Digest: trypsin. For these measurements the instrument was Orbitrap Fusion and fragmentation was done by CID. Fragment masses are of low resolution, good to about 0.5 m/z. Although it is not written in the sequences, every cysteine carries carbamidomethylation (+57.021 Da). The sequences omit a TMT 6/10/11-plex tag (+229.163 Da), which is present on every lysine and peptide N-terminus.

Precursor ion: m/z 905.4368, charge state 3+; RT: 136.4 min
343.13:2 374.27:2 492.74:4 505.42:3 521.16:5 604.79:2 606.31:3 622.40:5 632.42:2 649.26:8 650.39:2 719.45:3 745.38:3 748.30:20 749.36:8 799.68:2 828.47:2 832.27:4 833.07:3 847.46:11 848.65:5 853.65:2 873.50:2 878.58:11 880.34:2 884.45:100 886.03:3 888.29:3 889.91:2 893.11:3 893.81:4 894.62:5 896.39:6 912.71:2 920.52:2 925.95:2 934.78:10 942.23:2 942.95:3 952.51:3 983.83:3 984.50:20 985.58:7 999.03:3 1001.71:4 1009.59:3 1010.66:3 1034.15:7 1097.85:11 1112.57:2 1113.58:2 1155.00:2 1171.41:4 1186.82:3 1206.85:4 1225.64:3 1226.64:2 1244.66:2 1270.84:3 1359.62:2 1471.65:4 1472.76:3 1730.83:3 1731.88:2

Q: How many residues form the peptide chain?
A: Its length is 21 residues.

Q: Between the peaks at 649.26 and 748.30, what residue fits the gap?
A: Observed 99.04, residue mass 99.07, matched to valine (V).

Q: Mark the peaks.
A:
mz,ion
374.27,y3 +AQR
521.16,y4 +F
649.26,y5 +Q
748.30,y6 +V
847.46,y7 +V
984.50,y8 +H
492.74,y8(2+)
1112.57,y9 +Q
622.40,y10(2+) +M
745.38,y12(2+) +MD
343.13,b1 +I
896.39,b6
1009.59,b7 +L
1225.64,b9 +SE
1471.65,b11 +MD
1730.83,b13 +MQ
934.78,b14(2+) +H
983.83,b15(2+) +V
1097.85,b17(2+) +VQ
606.31,a4
650.39,y5+i
749.36,y6+i
848.65,y7+i
985.58,y8+i
1226.64,b9+i
1472.76,b11+i
1731.88,b13+i

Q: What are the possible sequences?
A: ISM[Oxidation]GFDLSEMDMQHVVQFAQR
Probability: 0.99